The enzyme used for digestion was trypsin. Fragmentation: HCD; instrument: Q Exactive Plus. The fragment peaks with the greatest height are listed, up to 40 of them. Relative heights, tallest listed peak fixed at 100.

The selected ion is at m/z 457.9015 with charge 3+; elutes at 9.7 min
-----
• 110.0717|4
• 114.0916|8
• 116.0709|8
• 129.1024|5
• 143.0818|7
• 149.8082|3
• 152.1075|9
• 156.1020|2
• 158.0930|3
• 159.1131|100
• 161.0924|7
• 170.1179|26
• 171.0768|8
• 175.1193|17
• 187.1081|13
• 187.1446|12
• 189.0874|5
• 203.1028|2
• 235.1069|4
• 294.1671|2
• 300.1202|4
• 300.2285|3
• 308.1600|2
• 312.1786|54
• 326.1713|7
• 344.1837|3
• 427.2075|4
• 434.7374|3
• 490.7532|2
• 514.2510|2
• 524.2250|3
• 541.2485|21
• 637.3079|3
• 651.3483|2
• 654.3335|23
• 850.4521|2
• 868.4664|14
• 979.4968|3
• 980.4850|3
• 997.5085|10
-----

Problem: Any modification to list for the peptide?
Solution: Yes. What should be reported: hydroxyisobutyrylation on K6.

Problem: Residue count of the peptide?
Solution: It has 11 residues.

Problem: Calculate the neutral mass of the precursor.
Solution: Take the m/z, subtract 1.00728, multiply what remains by 3, and you get 1370.683 Da.

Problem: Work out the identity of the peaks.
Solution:
Imm-H 110.0717
y1-17 158.0930
a2 159.1131
int(ST-28) 161.0924
int(ST-18) 171.0768
y1 175.1193
b2 187.1081
int(ST) 189.0874
y2-18 294.1671
y2 312.1786
int(EK(hib)-18) 326.1713
int(EK(hib)) 344.1837
y3 427.2075
y6^2+ 434.7374
y4-17 524.2250
y4 541.2485
y5-17 637.3079
y5 654.3335
y6-18 850.4521
y6 868.4664
y7-18 979.4968
y7-17 980.4850
y7 997.5085

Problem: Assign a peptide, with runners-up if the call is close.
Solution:
* SVSTEK(hib)INDHR: 0.90

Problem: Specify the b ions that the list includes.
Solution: b2.

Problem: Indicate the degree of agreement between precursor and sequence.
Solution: The m/z should be 457.9003 in theory, so the error is +2.7 ppm.

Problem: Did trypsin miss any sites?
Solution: No site was missed.